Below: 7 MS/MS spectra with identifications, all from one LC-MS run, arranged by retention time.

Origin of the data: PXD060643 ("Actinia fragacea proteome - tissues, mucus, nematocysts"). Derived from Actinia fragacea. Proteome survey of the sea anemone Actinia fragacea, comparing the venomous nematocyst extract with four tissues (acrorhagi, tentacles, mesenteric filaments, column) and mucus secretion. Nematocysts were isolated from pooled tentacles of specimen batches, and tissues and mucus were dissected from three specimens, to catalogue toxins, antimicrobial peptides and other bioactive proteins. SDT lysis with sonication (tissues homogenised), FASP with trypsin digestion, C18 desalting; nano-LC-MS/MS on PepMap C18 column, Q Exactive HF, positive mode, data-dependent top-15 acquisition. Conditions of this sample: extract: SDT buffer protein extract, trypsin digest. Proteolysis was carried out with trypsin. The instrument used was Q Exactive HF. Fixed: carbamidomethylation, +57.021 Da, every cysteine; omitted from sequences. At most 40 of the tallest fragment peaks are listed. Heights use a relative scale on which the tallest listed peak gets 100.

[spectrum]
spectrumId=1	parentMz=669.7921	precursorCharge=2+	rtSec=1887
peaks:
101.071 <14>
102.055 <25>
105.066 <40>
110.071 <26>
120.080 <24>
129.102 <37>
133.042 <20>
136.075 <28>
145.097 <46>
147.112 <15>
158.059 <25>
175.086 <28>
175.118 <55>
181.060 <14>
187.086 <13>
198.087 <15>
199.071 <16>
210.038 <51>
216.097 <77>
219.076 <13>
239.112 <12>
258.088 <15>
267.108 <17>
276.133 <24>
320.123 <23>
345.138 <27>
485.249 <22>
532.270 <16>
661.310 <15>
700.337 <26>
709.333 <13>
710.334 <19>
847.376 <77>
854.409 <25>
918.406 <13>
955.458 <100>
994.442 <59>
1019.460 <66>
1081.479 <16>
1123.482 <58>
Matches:
  SQEFGEEIEDR: 99%
Formula: C55H83N15O24; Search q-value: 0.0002; Measured neutral mass: 1337.570 Da
Labelled peaks:
101.071 → immonium Q
102.055 → immonium E
120.080 → immonium F
175.118 → y1
198.087 → b2-H2O
199.071 → b2-NH3
216.097 → b2
345.138 → b3
532.270 → y4
661.310 → y5
847.376 → y7
994.442 → y8
1123.482 → y9

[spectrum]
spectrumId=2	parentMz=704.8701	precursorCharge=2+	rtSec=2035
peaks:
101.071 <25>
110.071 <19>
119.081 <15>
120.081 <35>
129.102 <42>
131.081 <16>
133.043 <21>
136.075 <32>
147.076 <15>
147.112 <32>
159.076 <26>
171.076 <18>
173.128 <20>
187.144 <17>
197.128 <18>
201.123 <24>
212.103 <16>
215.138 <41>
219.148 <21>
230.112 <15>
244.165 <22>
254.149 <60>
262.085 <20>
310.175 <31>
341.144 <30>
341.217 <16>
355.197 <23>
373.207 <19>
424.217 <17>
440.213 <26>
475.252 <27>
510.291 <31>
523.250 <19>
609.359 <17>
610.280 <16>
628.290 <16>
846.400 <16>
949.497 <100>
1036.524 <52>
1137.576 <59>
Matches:
  GTITSPNEVTVYK: 99%
Formula: C62H101N15O22; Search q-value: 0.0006; Measured neutral mass: 1407.726 Da
Labelled peaks:
129.102 → y1-H2O
131.081 → a2
136.075 → immonium Y
147.112 → y1
159.076 → b2
173.128 → int VT-CO
187.144 → int TI-CO
197.128 → int TI-H2O
201.123 → int VT
212.103 → int PN
215.138 → int TI
244.165 → a3
254.149 → b3-H2O
310.175 → y2
341.144 → int PNE
355.197 → b4-H2O
373.207 → b4
440.213 → int PNEV
475.252 → y8++
510.291 → y4
609.359 → y5
949.497 → y8
1036.524 → y9
1137.576 → y10

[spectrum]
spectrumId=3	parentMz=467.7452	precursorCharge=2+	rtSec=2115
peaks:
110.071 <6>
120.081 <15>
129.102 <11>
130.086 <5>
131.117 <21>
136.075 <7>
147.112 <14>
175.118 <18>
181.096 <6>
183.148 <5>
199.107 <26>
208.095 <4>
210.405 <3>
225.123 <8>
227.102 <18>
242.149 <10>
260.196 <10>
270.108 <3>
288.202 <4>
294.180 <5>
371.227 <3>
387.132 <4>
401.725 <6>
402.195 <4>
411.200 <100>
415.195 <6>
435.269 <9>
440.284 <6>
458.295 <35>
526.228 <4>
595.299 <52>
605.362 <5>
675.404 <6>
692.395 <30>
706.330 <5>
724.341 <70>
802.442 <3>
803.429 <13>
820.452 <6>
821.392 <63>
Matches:
  IPECFIR: 99%
Formula: C42H67N11O11S; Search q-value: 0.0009; Measured neutral mass: 933.476 Da
Labelled peaks:
120.081 → immonium F
175.118 → y1
183.148 → a2
199.107 → int PE-CO
227.102 → int PE
288.202 → y2
387.132 → int PEC
402.195 → y6-H2O++
411.200 → y6++
435.269 → y3
595.299 → y4
706.330 → y5-H2O
724.341 → y5
821.392 → y6
Probable second peptide in the scan: IQSFPTIK, 2+, precursor 467.27. Ions: y1 147.112, b2 242.149, y2 260.196, y4 458.295, y5 605.362, y6 692.395, y7 820.452

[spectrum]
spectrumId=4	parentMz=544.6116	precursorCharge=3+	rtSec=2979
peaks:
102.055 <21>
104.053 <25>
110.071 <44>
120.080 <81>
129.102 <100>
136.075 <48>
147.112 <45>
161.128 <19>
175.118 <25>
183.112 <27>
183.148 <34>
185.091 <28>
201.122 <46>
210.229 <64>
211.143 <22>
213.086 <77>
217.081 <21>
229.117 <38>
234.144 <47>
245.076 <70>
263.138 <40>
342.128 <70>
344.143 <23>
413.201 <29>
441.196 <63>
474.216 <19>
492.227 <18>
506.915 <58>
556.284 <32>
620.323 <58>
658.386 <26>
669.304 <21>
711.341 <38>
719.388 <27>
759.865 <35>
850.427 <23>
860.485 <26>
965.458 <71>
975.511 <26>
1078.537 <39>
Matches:
  IPDEVIDM(ox)VKEEAK: 90%
Formula: C70H118N16O26S; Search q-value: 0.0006; Measured neutral mass: 1630.813 Da
Labelled peaks:
102.055 → immonium E
104.053 → immonium M
129.102 → y1-H2O
147.112 → y1
183.148 → a2
201.122 → y2-NH3
211.143 → b2
342.128 → int PDE
344.143 → int DEV
441.196 → int PDEV
506.915 → y13+++
669.304 → int PDEVID
711.341 → y12++
759.865 → y13++
850.427 → y7
965.458 → y8
1078.537 → y9

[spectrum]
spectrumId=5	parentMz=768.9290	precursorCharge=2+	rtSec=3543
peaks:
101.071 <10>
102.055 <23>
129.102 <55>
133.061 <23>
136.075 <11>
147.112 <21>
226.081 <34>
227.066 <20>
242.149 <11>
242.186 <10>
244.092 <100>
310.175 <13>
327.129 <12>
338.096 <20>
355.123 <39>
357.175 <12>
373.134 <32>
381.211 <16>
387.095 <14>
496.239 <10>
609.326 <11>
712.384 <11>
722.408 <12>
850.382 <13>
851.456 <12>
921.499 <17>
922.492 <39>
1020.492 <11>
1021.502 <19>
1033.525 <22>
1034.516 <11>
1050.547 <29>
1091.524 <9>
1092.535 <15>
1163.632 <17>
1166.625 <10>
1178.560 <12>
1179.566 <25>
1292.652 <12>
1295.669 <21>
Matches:
  LKEDYLTVLSDLK: 90%
Formula: C70H117N15O23; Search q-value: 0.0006; Measured neutral mass: 1535.843 Da
Labelled peaks:
102.055 → immonium E
129.102 → y1-H2O
136.075 → immonium Y
147.112 → y1
242.186 → b2
712.384 → y12++
1166.625 → y10
1295.669 → y11

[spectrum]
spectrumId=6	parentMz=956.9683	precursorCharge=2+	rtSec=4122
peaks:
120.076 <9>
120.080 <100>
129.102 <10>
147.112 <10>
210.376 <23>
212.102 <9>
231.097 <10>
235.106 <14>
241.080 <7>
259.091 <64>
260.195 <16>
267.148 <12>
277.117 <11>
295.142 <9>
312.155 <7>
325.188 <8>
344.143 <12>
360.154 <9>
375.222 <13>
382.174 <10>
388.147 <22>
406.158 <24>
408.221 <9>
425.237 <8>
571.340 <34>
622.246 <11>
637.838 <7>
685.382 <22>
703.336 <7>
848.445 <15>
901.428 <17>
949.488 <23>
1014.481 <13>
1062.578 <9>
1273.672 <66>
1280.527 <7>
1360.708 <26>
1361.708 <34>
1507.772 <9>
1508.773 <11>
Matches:
  EEFFSPNLTYNPVDLK: 99%
Formula: C89H129N19O28; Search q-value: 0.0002; Measured neutral mass: 1911.922 Da
Labelled peaks:
120.080 → immonium F
129.102 → y1-H2O
147.112 → y1
212.102 → int PN
231.097 → a2
235.106 → int FS
241.080 → b2-H2O
259.091 → b2
260.195 → y2
267.148 → int FF-CO
277.117 → int EF
295.142 → int FF
312.155 → int PVD
375.222 → y3
382.174 → int FFS
388.147 → b3-H2O
406.158 → b3
425.237 → int PVDL
571.340 → y5
622.246 → b5-H2O
685.382 → y6
703.336 → int PNLTYN
848.445 → y7
949.488 → y8
1062.578 → y9
1273.672 → y11
1360.708 → y12
1361.708 → y12 isotope
1507.772 → y13
1508.773 → y13 isotope

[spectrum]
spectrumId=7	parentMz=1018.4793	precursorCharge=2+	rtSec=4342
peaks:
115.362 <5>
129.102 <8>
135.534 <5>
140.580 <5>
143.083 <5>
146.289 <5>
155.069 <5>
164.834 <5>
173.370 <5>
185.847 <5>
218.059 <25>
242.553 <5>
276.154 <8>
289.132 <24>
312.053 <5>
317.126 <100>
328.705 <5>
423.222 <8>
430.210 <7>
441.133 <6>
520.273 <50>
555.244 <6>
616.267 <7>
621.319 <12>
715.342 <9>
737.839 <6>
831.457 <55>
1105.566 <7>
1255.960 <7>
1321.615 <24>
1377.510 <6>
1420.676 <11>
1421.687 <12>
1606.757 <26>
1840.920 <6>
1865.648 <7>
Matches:
  CGVIGEVGCSWPLTPFEK: 90%
Formula: C91H138N22O27S2; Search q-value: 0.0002; Measured neutral mass: 2034.944 Da
Labelled peaks:
129.102 → y1-H2O
218.059 → b2
276.154 → y2
289.132 → a3
317.126 → b3
423.222 → y3
430.210 → b4
520.273 → y4
616.267 → b6
621.319 → y5
715.342 → b7
831.457 → y7
1321.615 → y11
1420.676 → y12
1421.687 → y12 isotope
1606.757 → y14